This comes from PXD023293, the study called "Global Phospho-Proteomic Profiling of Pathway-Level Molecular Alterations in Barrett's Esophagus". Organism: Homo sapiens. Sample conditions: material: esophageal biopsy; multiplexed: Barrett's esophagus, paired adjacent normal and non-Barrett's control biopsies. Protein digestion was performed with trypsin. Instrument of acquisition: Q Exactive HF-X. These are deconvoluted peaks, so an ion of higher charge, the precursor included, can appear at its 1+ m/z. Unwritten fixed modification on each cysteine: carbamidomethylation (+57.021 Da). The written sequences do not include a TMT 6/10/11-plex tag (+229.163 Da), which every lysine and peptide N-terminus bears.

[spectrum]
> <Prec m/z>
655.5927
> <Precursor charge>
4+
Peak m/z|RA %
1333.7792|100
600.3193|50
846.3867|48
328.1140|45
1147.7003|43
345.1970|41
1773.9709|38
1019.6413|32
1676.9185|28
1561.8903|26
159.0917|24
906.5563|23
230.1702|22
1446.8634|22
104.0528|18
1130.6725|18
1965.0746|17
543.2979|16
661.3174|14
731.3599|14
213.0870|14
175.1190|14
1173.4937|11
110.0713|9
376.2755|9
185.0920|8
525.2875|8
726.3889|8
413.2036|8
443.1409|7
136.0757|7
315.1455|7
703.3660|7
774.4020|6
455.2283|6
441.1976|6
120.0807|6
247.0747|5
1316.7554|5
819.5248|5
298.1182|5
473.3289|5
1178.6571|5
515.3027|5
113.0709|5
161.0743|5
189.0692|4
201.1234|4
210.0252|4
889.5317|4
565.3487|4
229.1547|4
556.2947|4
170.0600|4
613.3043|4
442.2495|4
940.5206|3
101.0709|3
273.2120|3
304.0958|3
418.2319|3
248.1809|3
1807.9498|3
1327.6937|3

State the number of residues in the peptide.
Number of residues: 19.

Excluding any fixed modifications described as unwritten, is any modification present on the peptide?
No, nothing to report.

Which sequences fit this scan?
DPTGMDPDDIWQLSSSLKR
ID confidence: very strong
Lower-ranked matches: n/a

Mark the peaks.
101.07: imm. Q; 104.05: imm. M; 159.09: imm. W; 161.07: internal GM-CO; 175.12: y_1; 185.09: internal DP-CO; 189.07: internal GM; 201.12: internal LS; 213.09: internal DP; 230.17: whole tag; 247.07: internal MD; 304.10: internal GMD; 315.15: internal WQ; 328.11: internal DPD; 345.20: b_1; 441.20: internal PDDI; 442.25: b_2; 443.14: internal DPDD; 515.30: a_3; 525.29: b_3-H2O; 543.30: b_3; 565.35: y_8-H2O(2+); 600.32: b_4; 703.37: a_5; 731.36: b_5; 819.52: y_5; 846.39: b_6; 889.53: y_6-NH3; 906.56: y_6; 1019.64: y_7; 1130.67: y_8-NH3; 1147.70: y_8; 1173.49: b_9; 1316.76: y_9-NH3; 1333.78: y_9; 1446.86: y_10; 1561.89: y_11; 1676.92: y_12; 1773.97: y_13

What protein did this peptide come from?
Signal peptidase complex subunit 2 (SPCS2, Q15005), residues 147 to 165.

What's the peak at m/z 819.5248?
Peak at m/z 819.5248, assigned y_5: the last 5 residues (SSLKR), charge 1+.